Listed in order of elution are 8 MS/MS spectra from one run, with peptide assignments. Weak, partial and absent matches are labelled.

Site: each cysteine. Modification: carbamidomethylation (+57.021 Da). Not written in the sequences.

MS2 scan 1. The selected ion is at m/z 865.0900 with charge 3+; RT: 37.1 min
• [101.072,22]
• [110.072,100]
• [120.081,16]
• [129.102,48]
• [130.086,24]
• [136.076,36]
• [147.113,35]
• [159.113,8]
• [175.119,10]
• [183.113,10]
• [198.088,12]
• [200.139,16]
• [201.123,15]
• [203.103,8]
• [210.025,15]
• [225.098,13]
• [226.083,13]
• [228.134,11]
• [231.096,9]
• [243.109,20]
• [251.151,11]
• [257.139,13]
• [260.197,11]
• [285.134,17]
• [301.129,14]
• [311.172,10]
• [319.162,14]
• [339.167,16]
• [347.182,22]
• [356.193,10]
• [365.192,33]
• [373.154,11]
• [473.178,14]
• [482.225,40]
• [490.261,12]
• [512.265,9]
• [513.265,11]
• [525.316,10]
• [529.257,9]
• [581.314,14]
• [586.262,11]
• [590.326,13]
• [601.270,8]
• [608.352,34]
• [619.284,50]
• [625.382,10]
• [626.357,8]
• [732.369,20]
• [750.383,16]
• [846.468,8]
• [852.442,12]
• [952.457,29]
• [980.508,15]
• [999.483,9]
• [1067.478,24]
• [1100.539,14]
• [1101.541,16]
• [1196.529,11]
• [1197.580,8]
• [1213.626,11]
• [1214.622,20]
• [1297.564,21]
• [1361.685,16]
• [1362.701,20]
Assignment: QNLLRPM[Oxidation]QLSVTEDGYIHYGDK
Chance of being right: 0.90
Also possible: n/a
Fragment ions:
ion	m/z
a1	101.072
imm H	110.072
y1-H2O	129.102
y1-NH3	130.086
imm Y	136.076
y1	147.113
internal-LS-H2O	183.113
internal-NL-CO	200.139
internal-LS	201.123
internal-TE-CO	203.103
b2-H2O	225.098
b2-NH3	226.083
internal-NL	228.134
internal-TE	231.096
b2	243.109
internal-IH	251.151
internal-HY	301.129
y3	319.162
b3-NH3	339.167
b3	356.193
internal-PM[Oxidation]Q	373.154
internal-HYGD	473.178
y4	482.225
b8-H2O++	490.261
internal-RPM[Oxidation]Q	529.257
b10-H2O++	590.326
y5-H2O	601.270
b5-NH3	608.352
y5	619.284
b5	625.382
y6	732.369
b7-NH3	852.442
y8	952.457
b8-NH3	980.508
y9	1067.478
y10	1196.529
y11	1297.564

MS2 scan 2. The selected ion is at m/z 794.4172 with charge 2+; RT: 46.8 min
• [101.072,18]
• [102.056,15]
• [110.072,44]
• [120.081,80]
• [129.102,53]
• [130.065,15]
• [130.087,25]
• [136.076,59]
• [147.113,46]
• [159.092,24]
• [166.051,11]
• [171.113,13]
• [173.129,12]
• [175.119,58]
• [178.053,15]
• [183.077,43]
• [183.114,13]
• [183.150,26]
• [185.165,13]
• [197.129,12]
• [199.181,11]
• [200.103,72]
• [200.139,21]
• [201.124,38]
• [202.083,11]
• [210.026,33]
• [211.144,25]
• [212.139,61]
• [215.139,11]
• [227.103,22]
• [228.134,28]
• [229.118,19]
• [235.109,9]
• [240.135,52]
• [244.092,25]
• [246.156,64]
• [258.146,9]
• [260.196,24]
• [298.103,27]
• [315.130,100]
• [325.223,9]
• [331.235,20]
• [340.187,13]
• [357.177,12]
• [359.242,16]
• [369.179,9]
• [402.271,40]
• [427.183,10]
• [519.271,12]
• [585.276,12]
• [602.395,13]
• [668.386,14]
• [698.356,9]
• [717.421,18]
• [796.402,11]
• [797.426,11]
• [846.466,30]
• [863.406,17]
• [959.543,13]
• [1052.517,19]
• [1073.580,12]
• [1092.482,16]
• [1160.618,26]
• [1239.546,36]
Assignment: AQDLSNLEN[Deamidated]TVAALK
Chance of being right: 0.99
Also possible: n/a
Fragment ions:
ion	m/z
imm Q	101.072
imm E	102.056
y1-H2O	129.102
y1-NH3	130.087
y1	147.113
b2-NH3	183.077
b2	200.103
y2	260.196
b3-NH3	298.103
b3	315.130
y3	331.235
internal-QDL	357.177
y4	402.271
y7	717.421
y8	846.466
y9	959.543
y10	1073.580
y11	1160.618

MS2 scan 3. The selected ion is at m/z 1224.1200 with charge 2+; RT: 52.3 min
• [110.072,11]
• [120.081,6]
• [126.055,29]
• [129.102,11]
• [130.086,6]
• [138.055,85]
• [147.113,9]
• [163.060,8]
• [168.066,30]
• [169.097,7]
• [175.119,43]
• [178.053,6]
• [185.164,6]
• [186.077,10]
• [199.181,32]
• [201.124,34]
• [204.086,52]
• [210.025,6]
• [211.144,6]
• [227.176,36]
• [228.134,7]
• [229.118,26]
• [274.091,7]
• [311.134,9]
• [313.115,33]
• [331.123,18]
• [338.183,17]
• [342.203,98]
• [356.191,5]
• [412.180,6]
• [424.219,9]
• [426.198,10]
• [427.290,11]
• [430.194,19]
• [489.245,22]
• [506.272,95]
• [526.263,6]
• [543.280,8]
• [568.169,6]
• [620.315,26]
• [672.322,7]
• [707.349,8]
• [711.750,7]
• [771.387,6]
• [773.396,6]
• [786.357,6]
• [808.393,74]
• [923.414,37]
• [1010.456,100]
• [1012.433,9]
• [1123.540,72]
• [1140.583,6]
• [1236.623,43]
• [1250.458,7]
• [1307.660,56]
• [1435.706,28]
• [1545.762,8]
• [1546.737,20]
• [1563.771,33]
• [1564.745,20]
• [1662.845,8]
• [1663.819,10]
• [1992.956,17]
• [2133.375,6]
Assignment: ILDIN[Deamidated]SQVQQALLSDTSNPAYR
Chance of being right: 0.80
Also possible: ILDINSQ[Deamidated]VQQALLSDTSNPAYR (confidence 0.15)
The site of the modification is ambiguous.
Fragment ions for the leading candidate:
ion	m/z
internal-PA	169.097
y1	175.119
a2	199.181
internal-LS	201.124
b2	227.176
internal-QV	228.134
internal-LD	229.118
internal-N[Deamidated]SQ-H2O	313.115
internal-N[Deamidated]SQ	331.123
y2	338.183
b3	342.203
internal-QVQ	356.191
internal-N[Deamidated]SQV	430.194
y4-NH3	489.245
y4	506.272
y5	620.315
y6	707.349
y7	808.393
y8	923.414
y9	1010.456
y10	1123.540
b10	1140.583
y11	1236.623
y12	1307.660
y13	1435.706
y14-H2O	1545.762
y14-NH3	1546.737
y14	1563.771
y15	1662.845
y18	1992.956

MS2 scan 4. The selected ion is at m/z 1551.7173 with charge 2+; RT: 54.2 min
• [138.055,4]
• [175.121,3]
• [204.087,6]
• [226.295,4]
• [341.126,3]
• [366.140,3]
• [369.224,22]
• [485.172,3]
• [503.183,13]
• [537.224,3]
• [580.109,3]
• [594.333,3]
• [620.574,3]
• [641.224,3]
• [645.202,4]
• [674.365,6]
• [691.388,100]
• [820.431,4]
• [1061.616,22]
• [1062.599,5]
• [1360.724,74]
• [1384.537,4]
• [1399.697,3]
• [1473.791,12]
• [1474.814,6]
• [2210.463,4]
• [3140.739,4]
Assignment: [Acetyl]-M[Oxidation]DPTCSSECIYNLIPSDLKEPPQPPR
Chance of being right: 0.90
Also possible: n/a
Fragment ions:
ion	m/z
y1	175.121
y3	369.224
b4-H2O	485.172
b4	503.183
y5	594.333
b5-H2O	645.202
y6-NH3	674.365
y6	691.388
y7	820.431
y9	1061.616
y12	1360.724
y24++	1399.697
y13	1473.791

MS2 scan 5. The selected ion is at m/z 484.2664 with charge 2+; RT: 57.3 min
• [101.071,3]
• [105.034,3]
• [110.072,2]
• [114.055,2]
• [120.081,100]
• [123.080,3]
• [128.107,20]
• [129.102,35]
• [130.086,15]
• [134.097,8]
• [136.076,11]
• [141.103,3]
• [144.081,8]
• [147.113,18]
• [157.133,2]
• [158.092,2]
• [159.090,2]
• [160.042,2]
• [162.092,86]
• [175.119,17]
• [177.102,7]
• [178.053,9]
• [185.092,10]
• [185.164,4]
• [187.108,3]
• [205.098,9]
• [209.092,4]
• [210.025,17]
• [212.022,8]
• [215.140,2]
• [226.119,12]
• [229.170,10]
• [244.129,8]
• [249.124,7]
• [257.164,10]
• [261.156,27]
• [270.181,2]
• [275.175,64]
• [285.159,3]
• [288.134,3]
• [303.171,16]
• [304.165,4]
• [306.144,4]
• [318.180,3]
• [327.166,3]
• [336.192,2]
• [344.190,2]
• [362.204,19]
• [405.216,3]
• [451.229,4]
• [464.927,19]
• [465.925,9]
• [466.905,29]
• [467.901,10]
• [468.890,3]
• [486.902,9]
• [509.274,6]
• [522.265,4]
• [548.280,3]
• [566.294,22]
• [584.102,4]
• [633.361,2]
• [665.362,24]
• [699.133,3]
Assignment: [Acetyl]-FLVGFTNK
Chance of being right: 0.99
Also possible: n/a
Fragment ions:
ion	m/z
imm F	120.081
y1-H2O	129.102
y1-NH3	130.086
y1	147.113
a1	162.092
internal-GF-CO	177.102
internal-GF	205.098
y2-NH3	244.129
internal-FT	249.124
y2	261.156
internal-LVG	270.181
a2	275.175
b2-H2O	285.159
internal-GFT-H2O	288.134
b2	303.171
internal-VGF	304.165
internal-GFT	306.144
y3-H2O	344.190
y3	362.204
internal-VGFT	405.216
y4	509.274
y5-H2O	548.280
y5	566.294
y6	665.362

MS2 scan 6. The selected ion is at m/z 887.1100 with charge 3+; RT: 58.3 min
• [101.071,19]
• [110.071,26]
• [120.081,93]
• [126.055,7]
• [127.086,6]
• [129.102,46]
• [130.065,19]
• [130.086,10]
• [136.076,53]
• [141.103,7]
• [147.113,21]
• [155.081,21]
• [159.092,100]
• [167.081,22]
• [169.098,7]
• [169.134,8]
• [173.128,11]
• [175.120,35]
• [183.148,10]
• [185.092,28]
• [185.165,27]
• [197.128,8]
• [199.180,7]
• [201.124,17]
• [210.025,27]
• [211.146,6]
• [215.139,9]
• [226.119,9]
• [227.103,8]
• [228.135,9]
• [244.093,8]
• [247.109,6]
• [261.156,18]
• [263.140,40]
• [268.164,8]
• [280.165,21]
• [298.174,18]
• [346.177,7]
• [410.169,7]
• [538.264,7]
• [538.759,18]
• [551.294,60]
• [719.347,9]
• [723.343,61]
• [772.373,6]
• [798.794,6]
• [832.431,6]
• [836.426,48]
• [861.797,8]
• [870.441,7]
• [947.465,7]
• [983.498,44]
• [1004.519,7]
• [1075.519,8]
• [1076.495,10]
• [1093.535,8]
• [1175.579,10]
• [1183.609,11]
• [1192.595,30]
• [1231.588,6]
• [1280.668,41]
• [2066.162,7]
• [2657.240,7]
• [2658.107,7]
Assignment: QAATLNHIDEVWPSLFLGDAYAAR with an M+1 precursor
Chance of being right: 0.90
Also possible: n/a
Fragment ions:
ion	m/z
a1	101.071
imm H	110.071
imm F	120.081
imm Y	136.076
imm W	159.092
internal-PS-H2O	167.081
internal-SL-CO	173.128
y1	175.120
internal-PS	185.092
internal-TL-H2O	197.128
internal-SL	201.124
internal-TL	215.139
internal-LN	228.135
internal-GDA	244.093
internal-PSL-H2O	280.165
internal-PSL	298.174
b10-H2O++	538.264
b10-NH3++	538.759
y5	551.294
b7-NH3	719.347
y7	723.343
b8-NH3	832.431
y8	836.426
b9-NH3	947.465
y9	983.498
b10-H2O	1075.519
b10-NH3	1076.495
b10	1093.535
b11-NH3	1175.579
y11	1183.609
b11	1192.595
y12	1280.668

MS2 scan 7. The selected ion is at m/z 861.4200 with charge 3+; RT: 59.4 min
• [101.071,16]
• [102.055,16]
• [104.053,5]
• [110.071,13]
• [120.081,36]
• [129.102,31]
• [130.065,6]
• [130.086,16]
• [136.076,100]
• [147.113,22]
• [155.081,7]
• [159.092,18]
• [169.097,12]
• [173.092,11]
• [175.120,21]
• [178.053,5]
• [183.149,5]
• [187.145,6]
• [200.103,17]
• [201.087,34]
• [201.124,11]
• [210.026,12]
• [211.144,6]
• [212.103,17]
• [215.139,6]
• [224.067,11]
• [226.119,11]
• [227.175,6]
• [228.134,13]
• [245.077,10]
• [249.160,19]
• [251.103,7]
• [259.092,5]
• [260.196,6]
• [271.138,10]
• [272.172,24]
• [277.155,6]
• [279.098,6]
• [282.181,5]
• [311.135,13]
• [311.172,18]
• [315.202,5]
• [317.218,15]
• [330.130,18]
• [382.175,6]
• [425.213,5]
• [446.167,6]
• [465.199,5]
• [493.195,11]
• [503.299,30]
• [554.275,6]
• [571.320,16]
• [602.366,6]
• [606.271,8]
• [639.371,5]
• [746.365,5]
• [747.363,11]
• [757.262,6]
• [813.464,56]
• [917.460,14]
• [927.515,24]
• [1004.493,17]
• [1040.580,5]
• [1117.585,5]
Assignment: AEEYLQQAAQMDYLNPNVWGLK with an M+1 precursor
Chance of being right: 0.90
Also possible: n/a
Fragment ions:
ion	m/z
imm Q	101.071
imm E	102.055
imm M	104.053
y1-H2O	129.102
y1-NH3	130.086
imm Y	136.076
y1	147.113
imm W	159.092
a2	173.092
internal-QA	200.103
b2	201.087
internal-NP	212.103
internal-LN	228.134
internal-YL-CO	249.160
internal-DY-CO	251.103
internal-EE	259.092
y2	260.196
internal-QAA	271.138
internal-YL	277.155
internal-DY	279.098
internal-PNV	311.172
y3	317.218
b3	330.130
internal-NPNV	425.213
internal-AQMD	446.167
a4	465.199
b4	493.195
y4	503.299
internal-PNVWG	554.275
y5	602.366
b5	606.271
y7	813.464
y8	927.515
y9	1040.580

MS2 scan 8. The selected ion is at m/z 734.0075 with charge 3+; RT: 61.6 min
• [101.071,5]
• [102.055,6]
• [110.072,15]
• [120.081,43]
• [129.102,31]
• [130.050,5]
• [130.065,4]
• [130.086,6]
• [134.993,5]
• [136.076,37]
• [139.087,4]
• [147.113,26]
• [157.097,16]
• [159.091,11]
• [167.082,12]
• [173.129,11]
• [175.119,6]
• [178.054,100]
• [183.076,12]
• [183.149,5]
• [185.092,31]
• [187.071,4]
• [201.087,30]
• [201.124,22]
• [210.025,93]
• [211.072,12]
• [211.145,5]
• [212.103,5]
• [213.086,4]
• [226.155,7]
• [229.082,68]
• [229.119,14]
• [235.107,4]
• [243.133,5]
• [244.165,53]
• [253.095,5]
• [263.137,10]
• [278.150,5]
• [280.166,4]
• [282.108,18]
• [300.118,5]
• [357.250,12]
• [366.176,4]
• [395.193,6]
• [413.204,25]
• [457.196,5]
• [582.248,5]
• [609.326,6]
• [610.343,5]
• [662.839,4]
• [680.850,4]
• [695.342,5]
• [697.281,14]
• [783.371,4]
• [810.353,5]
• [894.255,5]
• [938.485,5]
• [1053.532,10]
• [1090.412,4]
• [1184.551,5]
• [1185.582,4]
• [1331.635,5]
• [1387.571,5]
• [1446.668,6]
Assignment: [Acetyl]-ADLDPSLDFMDSLEHDIPK
Chance of being right: 0.99
Also possible: n/a
Fragment ions:
ion	m/z
imm E	102.055
imm H	110.072
imm F	120.081
y1-H2O	129.102
y1-NH3	130.086
y1	147.113
a2	201.087
b2-H2O	211.072
y2-H2O	226.155
b2	229.082
y2	244.165
internal-DPS-H2O	282.108
internal-DPS	300.118
y3	357.250
internal-HDI	366.176
internal-LDPS	413.204
b4	457.196
y5	609.326
y8	938.485
y9	1053.532
y10	1184.551
y11	1331.635
y12	1446.668

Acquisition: The material is from Homo sapiens. Sample details: material: ejaculated spermatozoa. enzyme=trypsin. These are HCD spectra.